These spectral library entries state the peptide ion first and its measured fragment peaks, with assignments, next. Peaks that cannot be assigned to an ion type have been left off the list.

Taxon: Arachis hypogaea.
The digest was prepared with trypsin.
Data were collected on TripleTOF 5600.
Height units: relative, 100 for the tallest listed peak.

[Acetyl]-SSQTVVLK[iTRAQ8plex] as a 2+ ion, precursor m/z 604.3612
451.316=100 [y1];
663.465=78 [y3];
428.179=72 [b4-H2O];
527.244=35 [b5-H2O];
216.099=28 [internal-SQ];
564.411=26 [y2];
446.187=24 [b4];
198.086=16 [internal-SQ-H2O];
345.139=11 [b3];
863.600=9 [y5];
199.071=8 [b2-H2O];
545.253=8 [b5];
762.548=8 [y4];
327.132=7 [b3-H2O];
317.148=6 [a3];
644.335=6 [b6];
173.128=5 [internal-TV-CO];
595.362=5 [p-H2O²⁺];
201.121=5 [internal-TV]
Match probability: 98%